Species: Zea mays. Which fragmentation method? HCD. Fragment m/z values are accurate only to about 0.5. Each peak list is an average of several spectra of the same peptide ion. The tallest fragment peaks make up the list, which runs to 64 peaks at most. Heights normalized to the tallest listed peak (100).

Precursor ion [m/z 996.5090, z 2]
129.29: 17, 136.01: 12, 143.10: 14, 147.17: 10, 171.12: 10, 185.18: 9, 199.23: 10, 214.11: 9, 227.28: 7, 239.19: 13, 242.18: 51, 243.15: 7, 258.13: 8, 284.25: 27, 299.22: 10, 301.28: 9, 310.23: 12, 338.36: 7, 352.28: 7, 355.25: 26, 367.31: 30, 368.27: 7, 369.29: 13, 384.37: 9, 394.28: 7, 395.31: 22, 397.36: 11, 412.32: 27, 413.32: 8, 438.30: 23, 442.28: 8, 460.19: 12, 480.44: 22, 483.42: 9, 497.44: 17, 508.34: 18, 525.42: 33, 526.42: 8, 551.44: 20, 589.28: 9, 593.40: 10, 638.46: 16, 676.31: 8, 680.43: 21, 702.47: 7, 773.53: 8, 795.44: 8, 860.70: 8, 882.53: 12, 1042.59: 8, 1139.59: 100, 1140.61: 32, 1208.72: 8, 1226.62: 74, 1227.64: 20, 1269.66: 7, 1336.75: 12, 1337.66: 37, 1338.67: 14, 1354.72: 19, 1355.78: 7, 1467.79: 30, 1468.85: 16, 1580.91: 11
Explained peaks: y_1+ at 147.17, y_2+ at 310.23, y_3+ at 367.31, y_4+ at 438.30, y_5+ at 551.44, y_6+ at 680.43, y_7+ at 795.44, y_8+ at 882.53, y_9+ at 1042.59, y_10+ at 1139.59, y_11+ at 1226.62, y_12+ at 1354.72, y_13+ at 1467.79, y_14+ at 1580.91, b_2+ at 171.12, b_3+ at 284.25, b_4+ at 412.32, b_5+ at 525.42, b_6+ at 638.46, y_12-H2O+ at 1336.75, y_12-NH3+ at 1337.66, b_4-H2O+ at 394.28, b_4-NH3+ at 395.31, b_5-NH3+ at 508.34, a_2+ at 143.10, a_4+ at 384.37, a_5+ at 497.44, imm(Y) at 136.01, y_3+ M+1 at 368.27, b_4+ M+1 at 413.32, b_5+ M+1 at 526.42, y_10+ M+1 at 1140.61, y_11+ M+1 at 1227.64, y_12-NH3+ M+1 at 1338.67, y_12+ M+1 at 1355.78, y_13+ M+1 at 1468.85
Possible sequences:
- GIIQLLQSPC(cam)SDELAGYK (0.99)
Molecular formula: C87H142N22O29S | Calculated mass: 1991.0034 Da | Matched intensity: 69% | Bonds covered: 16 of 17